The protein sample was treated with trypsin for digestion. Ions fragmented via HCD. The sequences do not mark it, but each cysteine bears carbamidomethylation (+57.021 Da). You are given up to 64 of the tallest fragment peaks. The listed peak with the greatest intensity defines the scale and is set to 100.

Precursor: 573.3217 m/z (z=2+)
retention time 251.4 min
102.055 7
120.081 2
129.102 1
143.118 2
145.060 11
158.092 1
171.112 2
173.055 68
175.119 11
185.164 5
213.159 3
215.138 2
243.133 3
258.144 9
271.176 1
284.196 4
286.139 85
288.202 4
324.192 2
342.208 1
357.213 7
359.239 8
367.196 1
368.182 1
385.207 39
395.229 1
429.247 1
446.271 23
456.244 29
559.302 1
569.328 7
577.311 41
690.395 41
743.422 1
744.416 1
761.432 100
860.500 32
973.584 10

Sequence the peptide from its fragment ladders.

The precursor appears at m/z 573.3217 with charge 2+; its neutral mass is 1144.629 Da.

The y series goes from the C-terminus, and its starting value is water plus a proton (19.018):
y1 175.119: +156.101 = R
y2 288.202: +113.083 = L/I
y3 359.239: +71.037 = A
y4 446.271: +87.032 = S
y5 577.311: +131.040 = M
y6 690.395: +113.084 = L/I
y7 761.432: +71.037 = A
y8 860.500: +99.068 = V
y9 973.584: +113.084 = L/I
End of the y ladder to MH+: 172.05 = a gap, perhaps D + G

Stepping through the b ions from the N-terminus, beginning from a proton (1.007):
b? 173.055: +172.048 = a gap, perhaps D + G
b? 286.139: +113.084 = L/I
b? 385.207: +99.068 = V
b? 456.244: +71.037 = A
b? 569.328: +113.084 = L/I

So far the sequence reads (172.048 Da)LVALMSALR, with masses in place of the unread parts. Read L as L or I.

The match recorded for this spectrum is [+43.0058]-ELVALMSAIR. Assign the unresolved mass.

172.048 Da is [+43.0058]-E, whose residues add up to 172.048.
Total: 1144.627 Da calculated, 1144.629 Da from the precursor.

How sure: 0.99
Annotated peaks:
y_7: 761.432
b_2: 286.139
b_1: 173.055
y_6: 690.395
y_5: 577.311
b_3: 385.207
y_8: 860.500
b_4: 456.244
y_4: 446.271
a_1: 145.060
y_1: 175.119
y_9: 973.584
a_2: 258.144
y_3: 359.239
b_5: 569.328
imm E: 102.055
a_3: 357.213
internal LV-28: 185.164
y_2: 288.202
internal LVA: 284.196
internal LV: 213.159
internal VA: 171.112
internal VA-28: 143.118
y_7-18: 743.422
y_5-18: 559.302
y_2-17: 271.176
y_4-17: 429.247
y_1-17: 158.092
b_3-18: 367.196